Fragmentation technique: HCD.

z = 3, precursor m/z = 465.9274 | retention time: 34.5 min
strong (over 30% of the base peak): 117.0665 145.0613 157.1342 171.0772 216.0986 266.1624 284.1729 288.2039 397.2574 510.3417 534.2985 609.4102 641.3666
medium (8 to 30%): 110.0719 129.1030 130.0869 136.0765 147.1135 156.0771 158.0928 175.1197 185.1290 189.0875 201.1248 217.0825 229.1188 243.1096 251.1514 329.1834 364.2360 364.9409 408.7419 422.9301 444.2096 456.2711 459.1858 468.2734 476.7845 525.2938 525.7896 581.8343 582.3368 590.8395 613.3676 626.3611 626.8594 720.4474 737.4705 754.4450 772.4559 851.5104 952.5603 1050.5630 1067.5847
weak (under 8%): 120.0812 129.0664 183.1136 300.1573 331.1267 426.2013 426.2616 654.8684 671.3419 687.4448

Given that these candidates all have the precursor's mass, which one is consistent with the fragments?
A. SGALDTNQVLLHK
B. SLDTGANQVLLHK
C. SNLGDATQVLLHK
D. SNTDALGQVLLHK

A, i.e. SGALDTNQVLLHK. For the b and y ions, the match counts are 19 for A, 10 for B, 7 for C and 7 for D.

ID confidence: very strong, 99%
Fragment matches: 110.07 H immonium, 117.07 a2, 129.07 int GA, 129.10 y1-H2O, 130.09 y1-NH3, 145.06 b2, 147.11 y1, 157.13 int AL-CO, 185.13 int AL, 189.09 int DT-CO, 201.12 int LD-CO, 216.10 b3, 217.08 int DT, 229.12 int LD, 243.11 int NQ, 251.15 int LH, 266.16 y2-H2O, 284.17 y2, 300.16 int ALD, 329.18 b4, 331.13 int DTN, 364.24 int LLH, 397.26 y3, 426.20 b5-H2O, 426.26 y7²⁺, 444.21 b5, 459.19 int DTNQ, 468.27 y8-NH3²⁺, 476.78 y8²⁺, 510.34 y4, 525.29 y9-H2O²⁺, 525.79 y9-NH3²⁺, 534.30 y9²⁺, 581.83 y10-H2O²⁺, 582.34 y10-H2O²⁺ iso1, 590.84 y10²⁺, 609.41 y5, 626.36 y11²⁺, 626.86 y11²⁺ iso1, 654.87 y12²⁺, 720.45 y6-NH3, 737.47 y6, 851.51 y7, 952.56 y8, 1050.56 y9-NH3, 1067.58 y9